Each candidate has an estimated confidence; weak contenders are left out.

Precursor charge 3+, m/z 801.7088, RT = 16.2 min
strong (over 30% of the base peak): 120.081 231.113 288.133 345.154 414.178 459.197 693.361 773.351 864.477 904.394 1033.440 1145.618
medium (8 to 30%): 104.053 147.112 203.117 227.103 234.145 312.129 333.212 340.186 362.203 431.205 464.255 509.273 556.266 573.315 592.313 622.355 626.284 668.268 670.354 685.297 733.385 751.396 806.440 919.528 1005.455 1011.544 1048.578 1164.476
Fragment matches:
| m/z | ion |
|---|---|
| 147.112 | y_1 +K |
| 362.203 | y_3 +SQ |
| 509.273 | y_4 +F |
| 622.355 | y_5 +L |
| 751.396 | y_6 +E |
| 864.477 | y_7 +I |
| 1011.544 | y_8 +F |
| 626.284 | b_5 |
| 773.351 | b_6 +F |
| 904.394 | b_7 +M |
| 1033.440 | b_8 +E |
| 1164.476 | b_9 +M |
| 733.385 | y_6-18 |
| 227.103 | PE internal |
| 104.053 | imm(M) |
| 120.081 | imm(F) |
Proposed peptide: NRPEEFMEMNNFIELFSQK
ID confidence: 99%
Formula: C106H159N27O33S2 | Theoretical neutral mass: 2402.1035 Da | Error: +0.4 ppm | Explained intensity: 42%

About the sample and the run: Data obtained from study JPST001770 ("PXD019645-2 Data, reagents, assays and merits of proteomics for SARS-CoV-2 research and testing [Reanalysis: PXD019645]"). Protein digestion was performed with trypsin. MS instrument: Orbitrap Fusion Lumos.